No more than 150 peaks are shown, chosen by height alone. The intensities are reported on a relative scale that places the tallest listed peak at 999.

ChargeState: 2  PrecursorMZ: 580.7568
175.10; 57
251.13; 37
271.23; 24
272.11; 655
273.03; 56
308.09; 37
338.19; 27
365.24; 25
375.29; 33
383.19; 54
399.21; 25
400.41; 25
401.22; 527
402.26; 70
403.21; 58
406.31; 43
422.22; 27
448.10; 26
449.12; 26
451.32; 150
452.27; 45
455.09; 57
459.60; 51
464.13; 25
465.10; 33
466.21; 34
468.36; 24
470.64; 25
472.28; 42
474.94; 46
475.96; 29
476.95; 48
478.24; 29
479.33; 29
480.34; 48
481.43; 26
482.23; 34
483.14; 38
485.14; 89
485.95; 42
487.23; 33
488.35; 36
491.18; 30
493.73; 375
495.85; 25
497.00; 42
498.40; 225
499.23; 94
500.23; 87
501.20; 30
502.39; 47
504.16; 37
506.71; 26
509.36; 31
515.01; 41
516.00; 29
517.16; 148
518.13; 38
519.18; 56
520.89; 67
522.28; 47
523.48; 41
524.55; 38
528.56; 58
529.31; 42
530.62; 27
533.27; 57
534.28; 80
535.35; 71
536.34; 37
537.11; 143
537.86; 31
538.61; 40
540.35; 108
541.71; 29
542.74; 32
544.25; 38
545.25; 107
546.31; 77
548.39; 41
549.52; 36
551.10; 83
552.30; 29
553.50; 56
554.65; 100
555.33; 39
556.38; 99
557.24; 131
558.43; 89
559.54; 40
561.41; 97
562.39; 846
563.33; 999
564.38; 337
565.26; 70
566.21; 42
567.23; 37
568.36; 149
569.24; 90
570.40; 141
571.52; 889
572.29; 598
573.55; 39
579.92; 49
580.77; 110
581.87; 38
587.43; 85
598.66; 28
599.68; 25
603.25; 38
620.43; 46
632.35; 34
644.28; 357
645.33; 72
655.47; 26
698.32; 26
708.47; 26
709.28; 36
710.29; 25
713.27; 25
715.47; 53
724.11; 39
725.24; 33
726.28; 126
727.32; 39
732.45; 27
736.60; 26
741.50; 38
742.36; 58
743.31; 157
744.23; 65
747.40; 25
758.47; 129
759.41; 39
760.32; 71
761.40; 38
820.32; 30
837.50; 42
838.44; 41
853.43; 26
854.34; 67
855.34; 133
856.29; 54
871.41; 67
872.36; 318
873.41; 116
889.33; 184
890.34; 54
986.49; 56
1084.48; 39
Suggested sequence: SSNNNGWEPR (confidence 0.99)
Mods: none
Precursor mass error: -1.4 ppm
Explained intensity: 35%
Cleavages seen: 7 of 9
Precursor neutral mass: 1159.499 Da
Residues the ladder does not order: P9-R10
Annotated peaks: prec-H2O++ = 571.52 | y2+ = 272.11 | y3+ = 401.22 | y8++ = 493.73 | y5+ = 644.28 | y7+ = 872.36 | b8+ = 889.33 | b7-NH3+ = 743.31 | b5+ = 517.16 | y7-NH3+ = 855.34 | b6-NH3+ = 557.24 | y6+ = 758.47 | y7+ isotope = 873.41 | y4+ = 587.43 | y5+ isotope = 645.33 | b7+ = 760.32 | y3+ isotope = 402.26 | y7-H2O+ = 854.34 | b7-NH3+ isotope = 744.23 | y7-NH3+ isotope = 856.29 | b8+ isotope = 890.34 | y3-H2O+ = 383.19 | y6+ isotope = 759.41 | b7+ isotope = 761.40 | b5+ isotope = 518.13

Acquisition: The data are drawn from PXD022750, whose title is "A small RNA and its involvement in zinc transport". The biological source of the sample is Haloferax volcanii. Protein cleavage by trypsin. Instrument used: LTQ Orbitrap Velos. Fragmentation used: CID. Low-resolution MS/MS; allow 0.5 m/z on fragment masses.